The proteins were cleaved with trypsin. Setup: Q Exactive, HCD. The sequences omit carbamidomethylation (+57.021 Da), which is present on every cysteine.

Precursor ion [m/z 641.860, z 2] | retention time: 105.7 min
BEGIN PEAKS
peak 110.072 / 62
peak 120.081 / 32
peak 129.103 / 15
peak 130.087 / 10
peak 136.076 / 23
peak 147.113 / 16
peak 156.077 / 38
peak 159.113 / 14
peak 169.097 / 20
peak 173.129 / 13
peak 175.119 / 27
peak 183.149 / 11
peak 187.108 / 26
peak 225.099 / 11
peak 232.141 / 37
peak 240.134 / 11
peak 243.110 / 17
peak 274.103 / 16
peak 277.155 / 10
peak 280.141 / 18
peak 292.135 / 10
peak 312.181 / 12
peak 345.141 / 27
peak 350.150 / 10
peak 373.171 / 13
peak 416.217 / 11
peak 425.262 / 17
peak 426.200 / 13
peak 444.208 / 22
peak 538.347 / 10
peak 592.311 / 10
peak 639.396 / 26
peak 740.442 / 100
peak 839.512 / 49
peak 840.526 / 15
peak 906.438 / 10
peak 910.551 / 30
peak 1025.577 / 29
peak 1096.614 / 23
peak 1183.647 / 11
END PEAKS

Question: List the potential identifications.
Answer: VSADAVTTILHR - 99%

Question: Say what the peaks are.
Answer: 175.119 y1; 312.181 y2; 425.262 y3; 538.347 y4; 639.396 y5; 740.442 y6; 839.512 y7; 910.551 y8; 1025.577 y9; 1096.614 y10; 1183.647 y11; 187.108 b2; 373.171 b4; 444.208 b5; 169.097 b2-18; 240.134 b3-18; 426.200 b5-18; 159.113 a2; 416.217 a5; 274.103 internal SAD; 345.141 internal SADA; 110.072 imm H